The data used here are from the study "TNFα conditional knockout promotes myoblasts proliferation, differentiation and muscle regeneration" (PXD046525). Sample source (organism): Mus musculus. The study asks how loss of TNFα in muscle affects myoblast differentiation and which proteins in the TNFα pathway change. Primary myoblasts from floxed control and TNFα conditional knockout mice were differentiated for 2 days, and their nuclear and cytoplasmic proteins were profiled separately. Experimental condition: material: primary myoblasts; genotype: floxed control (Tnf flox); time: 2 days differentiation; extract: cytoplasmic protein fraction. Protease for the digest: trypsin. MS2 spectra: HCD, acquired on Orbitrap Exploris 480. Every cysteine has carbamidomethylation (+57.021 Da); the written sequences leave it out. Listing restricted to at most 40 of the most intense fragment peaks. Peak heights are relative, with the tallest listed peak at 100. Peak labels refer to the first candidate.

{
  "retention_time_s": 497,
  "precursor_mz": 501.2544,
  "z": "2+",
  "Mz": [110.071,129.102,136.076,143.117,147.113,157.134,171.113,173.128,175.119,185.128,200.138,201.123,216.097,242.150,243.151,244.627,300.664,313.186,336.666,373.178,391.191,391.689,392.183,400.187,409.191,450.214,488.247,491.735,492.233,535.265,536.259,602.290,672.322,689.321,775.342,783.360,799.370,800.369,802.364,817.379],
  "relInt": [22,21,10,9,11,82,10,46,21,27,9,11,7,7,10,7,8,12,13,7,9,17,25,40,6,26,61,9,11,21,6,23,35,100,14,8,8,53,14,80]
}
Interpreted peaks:
175.119  y1 +R
391.191  y3 +SE
488.247  y4 +P
244.627  y4++
602.290  y5 +N
689.321  y6 +S
817.379  y7 +Q
409.191  y7++
185.128  b2 +AL
313.186  b3 +Q
799.370  y7-H2O
400.187  y7-H2O++
157.134  a2
216.097  int QS
242.150  int LQ
Best match: ALQSNPSER, probability 0.99
Molecular formula: C40H68N14O16; Monoisotopic mass: 1000.4938 Da; Error: +0.5 ppm; Share of listed intensity explained: 54%; Bond coverage: 6 of 8; Protein match: Tumor-associated glycoprotein E4 (Pvr, Q60977); Residues: 385-393